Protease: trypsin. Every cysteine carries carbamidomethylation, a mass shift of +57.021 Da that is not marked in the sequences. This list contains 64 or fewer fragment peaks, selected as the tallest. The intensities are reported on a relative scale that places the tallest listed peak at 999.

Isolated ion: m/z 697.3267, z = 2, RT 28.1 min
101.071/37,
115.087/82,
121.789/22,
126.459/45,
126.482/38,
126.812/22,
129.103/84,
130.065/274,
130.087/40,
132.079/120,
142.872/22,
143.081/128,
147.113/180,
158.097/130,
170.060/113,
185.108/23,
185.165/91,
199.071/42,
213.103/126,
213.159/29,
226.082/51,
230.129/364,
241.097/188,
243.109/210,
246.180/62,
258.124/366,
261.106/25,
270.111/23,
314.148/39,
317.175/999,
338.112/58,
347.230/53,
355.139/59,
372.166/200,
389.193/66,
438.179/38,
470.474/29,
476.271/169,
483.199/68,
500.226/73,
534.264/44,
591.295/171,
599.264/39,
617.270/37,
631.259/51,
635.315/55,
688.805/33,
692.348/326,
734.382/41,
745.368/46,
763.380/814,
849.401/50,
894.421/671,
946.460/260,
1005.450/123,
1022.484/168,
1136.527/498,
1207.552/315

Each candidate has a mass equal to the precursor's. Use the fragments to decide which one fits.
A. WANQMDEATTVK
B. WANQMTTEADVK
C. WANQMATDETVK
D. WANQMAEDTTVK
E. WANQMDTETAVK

C

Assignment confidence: confident
What each peak is: {"147.113": "y1", "246.180": "y2", "347.230": "y3", "476.271": "y4", "591.295": "y5", "692.348": "y6", "763.380": "y7", "894.421": "y8", "1022.484": "y9", "1136.527": "y10", "1207.552": "y11", "258.124": "b2", "372.166": "b3", "500.226": "b4", "631.259": "b5", "129.103": "y1-18", "130.087": "y1-17", "745.368": "y7-18", "1005.450": "y9-17", "355.139": "b3-17", "483.199": "b4-17", "230.129": "a2", "688.805": "parent-17(2+)", "243.109": "internal NQ", "314.148": "internal ANQ", "101.071": "Imm-Q"}